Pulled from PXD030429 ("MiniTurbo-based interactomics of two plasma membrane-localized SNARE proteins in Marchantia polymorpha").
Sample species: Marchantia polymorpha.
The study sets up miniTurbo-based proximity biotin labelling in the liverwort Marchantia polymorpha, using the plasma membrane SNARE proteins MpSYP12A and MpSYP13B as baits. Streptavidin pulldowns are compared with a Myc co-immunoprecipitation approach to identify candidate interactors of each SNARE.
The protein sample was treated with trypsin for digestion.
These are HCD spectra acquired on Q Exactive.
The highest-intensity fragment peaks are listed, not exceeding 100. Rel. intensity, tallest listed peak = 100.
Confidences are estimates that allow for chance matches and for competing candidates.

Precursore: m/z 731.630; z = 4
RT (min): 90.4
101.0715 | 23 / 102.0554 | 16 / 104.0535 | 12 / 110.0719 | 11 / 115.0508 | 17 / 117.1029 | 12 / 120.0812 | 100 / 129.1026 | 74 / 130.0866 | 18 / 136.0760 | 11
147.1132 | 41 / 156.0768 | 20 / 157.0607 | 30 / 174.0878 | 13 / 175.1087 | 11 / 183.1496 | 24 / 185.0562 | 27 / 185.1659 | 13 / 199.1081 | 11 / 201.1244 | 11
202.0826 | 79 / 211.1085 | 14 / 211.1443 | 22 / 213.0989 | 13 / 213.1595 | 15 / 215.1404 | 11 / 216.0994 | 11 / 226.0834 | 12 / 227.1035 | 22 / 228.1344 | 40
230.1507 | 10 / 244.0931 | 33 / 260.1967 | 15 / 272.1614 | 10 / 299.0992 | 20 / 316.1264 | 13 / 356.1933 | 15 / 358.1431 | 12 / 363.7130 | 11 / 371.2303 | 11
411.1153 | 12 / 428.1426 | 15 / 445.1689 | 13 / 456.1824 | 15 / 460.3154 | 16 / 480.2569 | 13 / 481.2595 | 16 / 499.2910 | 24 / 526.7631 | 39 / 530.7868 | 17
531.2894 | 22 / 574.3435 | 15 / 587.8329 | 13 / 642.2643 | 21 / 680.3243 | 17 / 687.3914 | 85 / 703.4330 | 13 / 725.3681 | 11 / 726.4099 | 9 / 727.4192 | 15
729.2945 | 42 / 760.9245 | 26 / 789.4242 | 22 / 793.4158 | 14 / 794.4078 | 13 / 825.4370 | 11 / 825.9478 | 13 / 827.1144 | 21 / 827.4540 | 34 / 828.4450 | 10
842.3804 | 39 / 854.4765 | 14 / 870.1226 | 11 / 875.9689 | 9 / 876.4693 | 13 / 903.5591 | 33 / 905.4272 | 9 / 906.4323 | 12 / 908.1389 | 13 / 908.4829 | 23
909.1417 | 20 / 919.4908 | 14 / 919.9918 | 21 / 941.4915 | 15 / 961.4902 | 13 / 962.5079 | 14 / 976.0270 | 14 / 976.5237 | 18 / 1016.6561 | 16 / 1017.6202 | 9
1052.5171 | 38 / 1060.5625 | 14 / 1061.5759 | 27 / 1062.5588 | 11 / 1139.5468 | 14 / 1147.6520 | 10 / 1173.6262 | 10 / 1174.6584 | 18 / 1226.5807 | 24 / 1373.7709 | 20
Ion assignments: 102.0554 -> Imm-E; 104.0535 -> Imm-M; 120.0812 -> Imm-F; 129.1026 -> y1-H2O; 130.0866 -> y1-NH3; 147.1132 -> y1; 174.0878 -> a2; 185.0562 -> b2-NH3; 202.0826 -> b2; 260.1967 -> y2; 299.0992 -> b3-NH3; 316.1264 -> b3; 358.1431 -> int. PEM; 428.1426 -> b4-NH3; 445.1689 -> b4; 460.3154 -> y4; 574.3435 -> y10++; 687.3914 -> y12++; 703.4330 -> y6; 760.9245 -> y13++; 789.4242 -> y21+++; 825.4370 -> y14++; 827.1144 -> y22+++; 827.4540 -> y22+++ isotope; 870.1226 -> y23+++; 875.9689 -> y15++; 876.4693 -> y15++ isotope; 903.5591 -> y8; 908.1389 -> y24+++; 919.4908 -> y16++; 919.9918 -> y16++ isotope; 976.0270 -> y17++; 976.5237 -> y17++ isotope; 1373.7709 -> y12
Rank 1: SNNELDATKLSTEFPEMLSIKDSLIK (prob. 99%)
Molecular formula: C127H211N31O45S
Monoisotopic mass: 2922.4896 Da
Explained intensity: 44%
Bonds covered: 16 of 25
Measured neutral mass: 2922.491 Da
Order not shown by the fragments: S1-N2, D6-K9, P15-E16, M17-L18, S19-I20, K21-D22, S23-L24